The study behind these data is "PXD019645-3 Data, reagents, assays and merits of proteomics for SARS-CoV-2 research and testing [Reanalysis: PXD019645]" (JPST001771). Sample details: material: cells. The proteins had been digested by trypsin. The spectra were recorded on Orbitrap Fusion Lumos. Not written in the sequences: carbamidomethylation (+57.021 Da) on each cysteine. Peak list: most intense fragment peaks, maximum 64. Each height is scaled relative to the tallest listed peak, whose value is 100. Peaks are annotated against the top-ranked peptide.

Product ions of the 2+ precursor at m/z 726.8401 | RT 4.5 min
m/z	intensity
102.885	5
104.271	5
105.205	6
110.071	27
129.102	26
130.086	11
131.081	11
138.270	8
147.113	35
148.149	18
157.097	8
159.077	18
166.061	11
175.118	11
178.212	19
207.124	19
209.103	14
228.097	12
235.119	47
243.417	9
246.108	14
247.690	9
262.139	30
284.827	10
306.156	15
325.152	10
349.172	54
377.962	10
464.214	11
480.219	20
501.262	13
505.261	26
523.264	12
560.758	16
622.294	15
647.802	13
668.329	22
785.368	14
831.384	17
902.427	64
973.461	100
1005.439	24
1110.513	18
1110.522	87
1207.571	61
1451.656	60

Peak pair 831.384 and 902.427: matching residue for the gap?
Observed 71.043, residue mass 71.037, matched to alanine (A).

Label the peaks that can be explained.
  110.071 imm. H
  129.102 y1-H2O
  130.086 y1-NH3
  131.081 a2
  147.113 y1
  157.097 int GV
  159.077 b2
  207.124 int PH-CO
  209.103 int HA
  228.097 b3-H2O
  235.119 int PH
  246.108 b3
  262.139 y2
  306.156 int PHA
  325.152 b4-H2O
  349.172 y3
  480.219 b5
  505.261 y5
  622.294 b7
  647.802 y12²⁺
  668.329 y6
  831.384 y7
  902.427 y8
  973.461 y9
  1005.439 b10
  1110.522 y10
  1207.571 y11

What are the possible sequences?
1. SASPHAAYYGVSDK | 99%

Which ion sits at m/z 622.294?
Ion: b7. m/z: 622.294. Corresponds to the first 7 residues (SASPHAA), charge 1+.

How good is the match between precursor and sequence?
The theoretical m/z is 726.8413, which gives an error of -1.7 ppm.